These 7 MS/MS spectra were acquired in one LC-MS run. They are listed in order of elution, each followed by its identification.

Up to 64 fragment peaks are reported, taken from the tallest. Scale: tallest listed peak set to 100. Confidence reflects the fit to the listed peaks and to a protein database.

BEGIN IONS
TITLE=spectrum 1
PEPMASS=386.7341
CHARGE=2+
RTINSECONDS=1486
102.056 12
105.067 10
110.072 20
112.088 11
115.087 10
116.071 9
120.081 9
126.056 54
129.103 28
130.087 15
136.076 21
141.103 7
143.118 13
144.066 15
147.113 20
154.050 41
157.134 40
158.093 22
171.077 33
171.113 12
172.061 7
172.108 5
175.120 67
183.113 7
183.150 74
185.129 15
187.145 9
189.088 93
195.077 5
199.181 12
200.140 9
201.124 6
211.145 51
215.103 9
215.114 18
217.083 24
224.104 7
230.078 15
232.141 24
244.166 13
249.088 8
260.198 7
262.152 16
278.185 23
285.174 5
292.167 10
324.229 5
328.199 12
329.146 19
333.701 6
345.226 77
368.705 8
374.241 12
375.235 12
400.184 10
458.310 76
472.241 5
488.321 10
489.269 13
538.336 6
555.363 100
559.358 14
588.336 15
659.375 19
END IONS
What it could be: {"LAVDNIK": "very likely"}
Order not shown by the fragments: none
Peak identities: {"y1+": 147.113, "y2+": 260.198, "y3+": 374.241, "y4+": 489.269, "y5+": 588.336, "y6+": 659.375, "b2+": 185.129, "y1-H2O+": 129.103, "y1-NH3+": 130.087, "y4-NH3+": 472.241, "a2+": 157.134}

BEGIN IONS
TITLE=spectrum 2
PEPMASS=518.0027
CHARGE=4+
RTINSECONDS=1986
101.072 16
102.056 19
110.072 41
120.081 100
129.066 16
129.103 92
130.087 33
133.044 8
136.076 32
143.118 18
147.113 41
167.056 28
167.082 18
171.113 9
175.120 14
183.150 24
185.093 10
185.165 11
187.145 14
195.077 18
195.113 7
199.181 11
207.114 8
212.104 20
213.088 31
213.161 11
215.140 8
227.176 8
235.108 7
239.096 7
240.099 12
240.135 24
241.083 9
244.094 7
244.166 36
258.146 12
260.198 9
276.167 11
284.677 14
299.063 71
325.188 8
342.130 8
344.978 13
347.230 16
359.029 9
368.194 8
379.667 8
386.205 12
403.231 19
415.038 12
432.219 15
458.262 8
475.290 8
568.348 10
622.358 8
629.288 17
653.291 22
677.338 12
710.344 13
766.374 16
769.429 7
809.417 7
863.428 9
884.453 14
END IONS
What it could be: {"KEQQDSPDEKDFFQSLK": "near certain"}
Order not shown by the fragments: K1-E2, Q4-D5, P7-K10
Peak identities: {"y1+": 147.113, "y2+": 260.198, "y3+": 347.230, "y4+": 475.290, "y5+": 622.358, "y6+": 769.429, "y7+": 884.453, "y11++": 677.338, "b2+": 258.146, "b3+": 386.205, "b5+": 629.288, "y1-H2O+": 129.103, "y1-NH3+": 130.087, "y4-NH3+": 458.262, "b2-H2O+": 240.135, "b3-H2O+": 368.194, "b3-NH3++": 185.093, "int PDE": 342.130, "immonium Q": 101.072, "immonium E": 102.056, "immonium F": 120.081}

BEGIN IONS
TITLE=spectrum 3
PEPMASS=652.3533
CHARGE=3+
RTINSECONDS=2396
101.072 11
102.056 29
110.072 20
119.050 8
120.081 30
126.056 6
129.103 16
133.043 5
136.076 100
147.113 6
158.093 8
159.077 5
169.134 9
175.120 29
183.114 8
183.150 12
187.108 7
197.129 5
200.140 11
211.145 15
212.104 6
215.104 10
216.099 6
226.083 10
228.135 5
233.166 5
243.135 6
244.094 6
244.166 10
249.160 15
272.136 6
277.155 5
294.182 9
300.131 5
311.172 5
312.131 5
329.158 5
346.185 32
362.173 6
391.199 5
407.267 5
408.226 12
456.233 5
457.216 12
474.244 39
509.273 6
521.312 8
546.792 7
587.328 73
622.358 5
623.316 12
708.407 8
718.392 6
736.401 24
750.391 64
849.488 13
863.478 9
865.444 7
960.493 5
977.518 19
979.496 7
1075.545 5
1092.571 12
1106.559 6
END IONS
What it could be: {"IPPVNTNLENLYLQGNR": "near certain"}
Order not shown by the fragments: I1-P2, P3-V4, G15-N16
Peak identities: {"y1+": 175.120, "y3+": 346.185, "y4+": 474.244, "y5+": 587.328, "y6+": 750.391, "y7+": 863.478, "y8+": 977.518, "y9+": 1106.559, "b2+": 211.145, "b4+": 407.267, "b5+": 521.312, "b6+": 622.358, "b7+": 736.401, "b8+": 849.488, "b10+": 1092.571, "y1-NH3+": 158.093, "y2-NH3+": 272.136, "y3-NH3+": 329.158, "y4-H2O+": 456.233, "y4-NH3+": 457.216, "y8-NH3+": 960.493, "b7-H2O+": 718.392, "b10-NH3+": 1075.545, "a2+": 183.150, "a7+": 708.407, "int PV-CO": 169.134, "int PV": 197.129, "int NL-CO": 200.140, "int NT": 216.099, "int EN-H2O": 226.083, "int NL": 228.135, "int LE": 243.135, "int EN": 244.094, "int LY-CO": 249.160, "int LY": 277.155, "int PPV": 294.182, "int QGN": 300.131, "int PVN": 311.172, "int NLY": 391.199, "int PPVN": 408.226, "int PPVNT": 509.273, "int PPVNTN": 623.316, "immonium Q": 101.072, "immonium E": 102.056, "immonium Y": 136.076}

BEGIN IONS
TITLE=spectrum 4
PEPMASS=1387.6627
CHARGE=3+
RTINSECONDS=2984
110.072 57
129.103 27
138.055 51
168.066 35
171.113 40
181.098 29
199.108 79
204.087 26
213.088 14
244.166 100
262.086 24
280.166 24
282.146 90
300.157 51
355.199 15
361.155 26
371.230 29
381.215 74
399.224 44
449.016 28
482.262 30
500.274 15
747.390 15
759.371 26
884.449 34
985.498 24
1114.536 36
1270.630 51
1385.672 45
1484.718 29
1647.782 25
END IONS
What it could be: {"TPTVTC[Carbamidomethyl]VVVDVGHDFPDVQFNWYVDGVETHTATTEPK": "very likely"}
Order not shown by the fragments: T1-P2, C6-V7, V8-W22, G26-V27, T31-E35, P36-K37
Peak identities: {"y2+": 244.166, "y7+": 747.390, "y8+": 884.449, "y9+": 985.498, "y10+": 1114.536, "y12+": 1270.630, "y13+": 1385.672, "y14+": 1484.718, "y15+": 1647.782, "b2+": 199.108, "b3+": 300.157, "b4+": 399.224, "b5+": 500.274, "b7+": 759.371, "y1-H2O+": 129.103, "y3-H2O+": 355.199, "b2-H2O+": 181.098, "b3-H2O+": 282.146, "b4-H2O+": 381.215, "b5-H2O+": 482.262, "a2+": 171.113, "a4+": 371.230, "int PD": 213.088, "int TC[Carbamidomethyl]": 262.086, "int VTC[Carbamidomethyl]": 361.155, "immonium H": 110.072}

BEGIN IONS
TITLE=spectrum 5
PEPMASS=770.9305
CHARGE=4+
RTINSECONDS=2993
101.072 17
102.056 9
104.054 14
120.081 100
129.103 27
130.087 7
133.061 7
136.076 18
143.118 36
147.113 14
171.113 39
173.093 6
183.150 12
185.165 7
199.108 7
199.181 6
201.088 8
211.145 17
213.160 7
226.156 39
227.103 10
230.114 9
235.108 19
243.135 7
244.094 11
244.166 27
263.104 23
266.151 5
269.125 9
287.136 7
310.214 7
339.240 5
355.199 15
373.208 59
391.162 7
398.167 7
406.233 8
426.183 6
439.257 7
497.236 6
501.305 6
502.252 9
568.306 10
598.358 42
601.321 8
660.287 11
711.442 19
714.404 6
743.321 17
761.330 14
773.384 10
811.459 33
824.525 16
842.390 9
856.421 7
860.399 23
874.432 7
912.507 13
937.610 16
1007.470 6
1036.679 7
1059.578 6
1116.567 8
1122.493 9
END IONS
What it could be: {"VAEGTQVIELPFKGDDITMVLILPKPEK": "very likely"}
Order not shown by the fragments: V1-A2, E3-M19, P26-E27
Peak identities: {"y1+": 147.113, "y3+": 373.208, "y4+": 501.305, "y5+": 598.358, "y6+": 711.442, "y7+": 824.525, "y8+": 937.610, "y9+": 1036.679, "b2+": 171.113, "y1-H2O+": 129.103, "y1-NH3+": 130.087, "y3-H2O+": 355.199, "a2+": 143.118, "int AE-CO": 173.093, "int LP-CO": 183.150, "int VI-CO": 185.165, "int PE-CO": 199.108, "int AE": 201.088, "int LP": 211.145, "int VI": 213.160, "int PK": 226.156, "int PE": 227.103, "int TQ": 230.114, "int IE": 243.135, "int GTQ-H2O": 269.125, "int GTQ": 287.136, "int LPK": 339.240, "immonium Q": 101.072, "immonium E": 102.056, "immonium M": 104.054, "immonium F": 120.081}

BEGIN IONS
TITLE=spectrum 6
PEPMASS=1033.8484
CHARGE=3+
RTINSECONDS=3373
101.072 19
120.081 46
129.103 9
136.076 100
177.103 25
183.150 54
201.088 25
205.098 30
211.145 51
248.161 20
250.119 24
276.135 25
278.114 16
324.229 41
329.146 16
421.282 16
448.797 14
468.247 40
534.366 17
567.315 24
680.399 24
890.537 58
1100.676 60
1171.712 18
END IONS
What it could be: {"GFAEQFMYEYSINYGQAPLPLLVGYTK": "very likely"}
Order not shown by the fragments: G1-F2, E4-Q16, P18-L19, P20-L21, G24-Y25, T26-K27
Peak identities: {"y2+": 248.161, "y4+": 468.247, "y5+": 567.315, "y6+": 680.399, "y8+": 890.537, "y10+": 1100.676, "y11+": 1171.712, "b2+": 205.098, "b3+": 276.135, "y1-H2O+": 129.103, "a2+": 177.103, "int PL-CO": 183.150, "int AE": 201.088, "int PL": 211.145, "int NY-CO": 250.119, "int NY": 278.114, "int LPL": 324.229, "int AEQ": 329.146, "int PLPL": 421.282, "int PLPLL": 534.366, "immonium Q": 101.072, "immonium F": 120.081, "immonium Y": 136.076}

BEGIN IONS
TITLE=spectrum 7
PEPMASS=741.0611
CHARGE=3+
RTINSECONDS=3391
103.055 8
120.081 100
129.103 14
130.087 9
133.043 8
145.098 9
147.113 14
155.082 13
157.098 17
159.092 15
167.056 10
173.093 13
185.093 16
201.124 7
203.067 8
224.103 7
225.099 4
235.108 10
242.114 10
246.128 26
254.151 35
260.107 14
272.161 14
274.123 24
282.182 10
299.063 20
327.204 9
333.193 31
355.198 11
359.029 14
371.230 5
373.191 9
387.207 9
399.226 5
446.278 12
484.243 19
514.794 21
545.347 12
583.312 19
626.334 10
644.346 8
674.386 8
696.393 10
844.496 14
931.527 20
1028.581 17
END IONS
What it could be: {"ATVVC[Carbamidomethyl]LISDFSPSGLEVIWK": "near certain"}
Order not shown by the fragments: A1-T2, C5-L6, I7-S11, G14-L15
Peak identities: {"y1+": 147.113, "y2+": 333.193, "y3+": 446.278, "y4+": 545.347, "y5+": 674.386, "y7+": 844.496, "y8+": 931.527, "y9+": 1028.581, "y9++": 514.794, "b2+": 173.093, "b3+": 272.161, "b4+": 371.230, "b6+": 644.346, "y1-H2O+": 129.103, "y1-NH3+": 130.087, "b2-H2O+": 155.082, "b3-H2O+": 254.151, "b6-H2O+": 626.334, "a2+": 145.098, "int SP-CO": 157.098, "int SP": 185.093, "int TV": 201.124, "int SD": 203.067, "int PSG-H2O": 224.103, "int FS": 235.108, "int PSG": 242.114, "int C[Carbamidomethyl]L-CO": 246.128, "int VC[Carbamidomethyl]": 260.107, "int C[Carbamidomethyl]L": 274.123, "int PSGL": 355.198, "int VC[Carbamidomethyl]L": 373.191, "int C[Carbamidomethyl]LI": 387.207, "int GLEV": 399.226, "int PSGLE": 484.243, "int PSGLEV": 583.312, "immonium F": 120.081, "immonium C(cam)": 133.043, "immonium W": 159.092}

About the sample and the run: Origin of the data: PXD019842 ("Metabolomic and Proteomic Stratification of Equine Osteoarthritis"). The sample was sourced from Equus caballus. Sample conditions: material: synovial fluid; extract: native (no depletion). Proteins were proteolysed with trypsin. Measurements were performed with Q Exactive as the instrument.